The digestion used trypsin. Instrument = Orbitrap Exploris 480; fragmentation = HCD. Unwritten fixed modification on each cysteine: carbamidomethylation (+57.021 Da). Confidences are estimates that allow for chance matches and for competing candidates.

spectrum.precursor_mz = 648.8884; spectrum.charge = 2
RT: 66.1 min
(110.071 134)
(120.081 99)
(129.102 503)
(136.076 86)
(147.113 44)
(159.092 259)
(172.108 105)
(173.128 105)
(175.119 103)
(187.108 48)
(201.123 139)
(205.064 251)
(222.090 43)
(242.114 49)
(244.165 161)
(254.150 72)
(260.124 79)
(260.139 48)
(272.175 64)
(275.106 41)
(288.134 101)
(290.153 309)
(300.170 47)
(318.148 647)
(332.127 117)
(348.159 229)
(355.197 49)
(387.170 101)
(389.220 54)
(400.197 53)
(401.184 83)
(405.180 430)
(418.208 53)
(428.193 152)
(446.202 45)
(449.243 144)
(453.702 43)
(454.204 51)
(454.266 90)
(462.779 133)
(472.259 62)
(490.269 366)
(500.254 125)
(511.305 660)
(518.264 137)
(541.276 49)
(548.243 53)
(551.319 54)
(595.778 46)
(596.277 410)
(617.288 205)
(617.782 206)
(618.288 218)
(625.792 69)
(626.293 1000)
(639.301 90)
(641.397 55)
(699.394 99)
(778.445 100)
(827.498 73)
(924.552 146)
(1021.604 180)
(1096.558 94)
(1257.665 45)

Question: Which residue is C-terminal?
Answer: K (lysine).

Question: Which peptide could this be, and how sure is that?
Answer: FKPPSVAVVQPK
Reliability: 99%

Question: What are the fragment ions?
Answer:
* 147.11 = y1 +K
* 244.17 = y2 +P
* 641.40 = y6
* 827.50 = y8 +SV
* 924.55 = y9 +P
* 462.78 = y9++
* 1021.60 = y10 +P
* 511.31 = y10++
* 129.10 = y1-H2O
* 355.20 = y3-NH3
* 454.27 = y4-NH3
* 120.08 = imm F

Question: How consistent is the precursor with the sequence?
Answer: A theoretical m/z of 648.8874 puts the error at +1.6 ppm.

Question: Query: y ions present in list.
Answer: y1, y2, y6, y8, y9 and y10.